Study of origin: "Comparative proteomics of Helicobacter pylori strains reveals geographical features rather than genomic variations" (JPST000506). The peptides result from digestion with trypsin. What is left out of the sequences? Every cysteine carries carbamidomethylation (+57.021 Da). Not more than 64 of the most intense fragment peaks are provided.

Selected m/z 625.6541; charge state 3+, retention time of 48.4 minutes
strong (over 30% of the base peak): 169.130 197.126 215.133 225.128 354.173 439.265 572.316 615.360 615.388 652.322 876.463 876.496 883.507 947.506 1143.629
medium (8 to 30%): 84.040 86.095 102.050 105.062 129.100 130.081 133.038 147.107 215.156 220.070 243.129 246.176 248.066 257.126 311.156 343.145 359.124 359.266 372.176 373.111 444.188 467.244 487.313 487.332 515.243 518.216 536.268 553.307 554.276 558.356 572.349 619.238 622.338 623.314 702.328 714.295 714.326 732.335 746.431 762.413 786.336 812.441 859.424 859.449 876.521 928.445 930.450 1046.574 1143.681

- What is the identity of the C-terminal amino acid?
  Lysine, K.

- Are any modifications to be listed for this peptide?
  Yes - oxidation on M11.

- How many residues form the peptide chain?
  Residue count: 17.

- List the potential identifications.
  1) EIELSCPVANM(ox)GAQLVK (prob. 0.99)

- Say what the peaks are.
  86.10 (Imm-L/I), 246.18 (y2), 257.13 (GAQ internal), 354.17 (b3-H2O), 359.27 (y3), 372.18 (b3), 467.24 (b4-H2O), 487.33 (y4), 554.28 (b5-H2O), 558.36 (y5), 572.32 (y11++), 615.39 (y6), 652.32 (y12++), 714.33 (b6-H2O), 732.34 (b6), 762.41 (y7), 859.42 (y8-NH3), 876.46 (y8), 883.51 (y9-CH4SO), 928.45 (b8), 947.51 (y9), 1046.57 (y10), 1143.63 (y11)

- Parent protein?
  Chaperonin GroEL (groEL, P42383, Helicobacter pylori), residues 58 to 74.

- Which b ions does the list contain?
  b3, b6 and b8.

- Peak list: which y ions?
  y2, y3, y4, y5, y6, y7, y8, y9, y10, y11 and y12.